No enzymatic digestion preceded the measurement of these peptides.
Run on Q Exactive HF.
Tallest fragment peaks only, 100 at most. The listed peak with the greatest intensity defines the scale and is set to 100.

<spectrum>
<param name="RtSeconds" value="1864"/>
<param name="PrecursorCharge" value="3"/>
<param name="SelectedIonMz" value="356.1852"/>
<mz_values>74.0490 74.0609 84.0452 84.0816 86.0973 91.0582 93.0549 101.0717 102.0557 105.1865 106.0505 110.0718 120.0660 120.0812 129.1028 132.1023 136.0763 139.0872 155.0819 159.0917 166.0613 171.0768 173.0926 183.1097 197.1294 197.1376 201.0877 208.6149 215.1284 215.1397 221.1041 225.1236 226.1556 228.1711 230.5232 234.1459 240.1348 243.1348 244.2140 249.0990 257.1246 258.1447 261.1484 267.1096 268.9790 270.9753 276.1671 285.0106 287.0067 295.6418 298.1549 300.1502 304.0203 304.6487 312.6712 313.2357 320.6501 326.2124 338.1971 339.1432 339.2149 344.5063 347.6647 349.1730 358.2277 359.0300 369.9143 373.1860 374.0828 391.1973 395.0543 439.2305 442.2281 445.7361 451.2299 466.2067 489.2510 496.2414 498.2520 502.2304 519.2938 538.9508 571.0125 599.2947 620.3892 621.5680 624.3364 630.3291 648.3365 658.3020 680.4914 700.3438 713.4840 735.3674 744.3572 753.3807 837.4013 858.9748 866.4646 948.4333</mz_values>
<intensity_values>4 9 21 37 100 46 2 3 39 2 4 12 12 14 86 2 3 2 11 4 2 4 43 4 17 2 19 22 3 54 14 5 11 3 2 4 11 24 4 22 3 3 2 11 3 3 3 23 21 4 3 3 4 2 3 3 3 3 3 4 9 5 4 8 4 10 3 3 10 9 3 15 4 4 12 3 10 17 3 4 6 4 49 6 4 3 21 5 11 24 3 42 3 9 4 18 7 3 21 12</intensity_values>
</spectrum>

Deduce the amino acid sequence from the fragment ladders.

The precursor ion (m/z 356.1852, charge 3+) has a neutral mass of 1065.534 Da.

y series, C-terminal end first, starting from the mass of water plus a proton (19.018):
y1 106.0505: +87.0327 = S
y2 234.1459: +128.0954 = K
y3 349.1730: +115.0271 = D
y4 496.2414: +147.0684 = F
y5 624.3364: +128.0950 = K
y6 753.3807: +129.0443 = E
y7 866.4646: +113.0839 = L/I
Final y -> MH+: 200.08 = perhaps A + E, or C + P (order unknown)

These steps get as far as [200.08]LEKFDKS, leaving the gaps open. L stands for leucine or isoleucine, which have the same mass.

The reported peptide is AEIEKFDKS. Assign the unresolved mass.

200.08: AE, 200.080 by calculation
The whole peptide comes to 1065.534 Da, against 1065.534 measured.

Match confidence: 99%
Fragment assignments: L/I immonium = 86.0973; a2 = 173.0926; E immonium = 102.0557; K-NH3 immonium = 84.0816; y5 = 624.3364; y7 = 866.4646; E-H2O immonium = 84.0452; b2 = 201.0877; y6 = 753.3807; y4 = 496.2414; F immonium = 120.0812; y8-H2O++ = 489.2510; y6-H2O = 735.3674; internal KFD = 391.1973; y3 = 349.1730; internal KFDK = 519.2938; y1 = 106.0505; y2 = 234.1459; y5++ = 312.6712; y8++ = 498.2520